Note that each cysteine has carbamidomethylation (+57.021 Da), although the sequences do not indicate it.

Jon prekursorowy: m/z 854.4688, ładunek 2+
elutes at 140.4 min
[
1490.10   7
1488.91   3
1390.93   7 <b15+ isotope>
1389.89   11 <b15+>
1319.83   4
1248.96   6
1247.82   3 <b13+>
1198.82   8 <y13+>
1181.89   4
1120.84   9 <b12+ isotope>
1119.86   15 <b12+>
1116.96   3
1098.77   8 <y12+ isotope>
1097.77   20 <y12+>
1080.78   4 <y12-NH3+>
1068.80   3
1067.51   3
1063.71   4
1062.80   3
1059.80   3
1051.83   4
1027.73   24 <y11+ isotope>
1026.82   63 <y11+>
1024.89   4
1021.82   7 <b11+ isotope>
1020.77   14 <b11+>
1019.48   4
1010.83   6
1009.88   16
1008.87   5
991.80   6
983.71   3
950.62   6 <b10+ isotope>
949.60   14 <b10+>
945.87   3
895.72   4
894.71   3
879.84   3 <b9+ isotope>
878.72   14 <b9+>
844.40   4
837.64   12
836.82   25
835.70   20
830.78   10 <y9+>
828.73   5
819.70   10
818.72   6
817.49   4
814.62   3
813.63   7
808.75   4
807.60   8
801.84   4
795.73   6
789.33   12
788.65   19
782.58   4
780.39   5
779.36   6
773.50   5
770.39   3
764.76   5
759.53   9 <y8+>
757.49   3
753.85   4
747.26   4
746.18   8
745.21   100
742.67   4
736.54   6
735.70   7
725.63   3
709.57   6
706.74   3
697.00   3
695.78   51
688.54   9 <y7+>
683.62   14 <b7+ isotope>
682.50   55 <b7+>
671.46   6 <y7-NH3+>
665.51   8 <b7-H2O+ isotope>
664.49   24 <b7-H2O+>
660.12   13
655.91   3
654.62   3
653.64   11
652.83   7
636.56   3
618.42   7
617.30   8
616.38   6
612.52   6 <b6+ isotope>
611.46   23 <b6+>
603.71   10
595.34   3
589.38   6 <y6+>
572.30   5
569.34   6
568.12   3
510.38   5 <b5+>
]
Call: AIPDLTAPVAAVQAAVSN (confidence 99%)
Modified residues: none
Molecular formula: C75H126N20O25
Monoisotopic mass: 1706.9203 Da
Matched intensity: 41%
Bonds covered: 9 of 17
Species: Homo sapiens

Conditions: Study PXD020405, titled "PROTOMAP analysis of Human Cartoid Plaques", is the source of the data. The sample was obtained from Homo sapiens. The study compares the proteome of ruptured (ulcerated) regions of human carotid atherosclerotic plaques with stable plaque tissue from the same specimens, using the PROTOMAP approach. Experimental condition: material: carotid atherosclerotic plaque tissue; clinical group: carotid atherosclerosis; method: SDS-PAGE in-gel tryptic digest, label-free LC-MS/MS; fraction: gel band 4. The digesting enzyme was trypsin. MS/MS fragmentation: CID. Fragment m/z values are accurate only to about 0.5.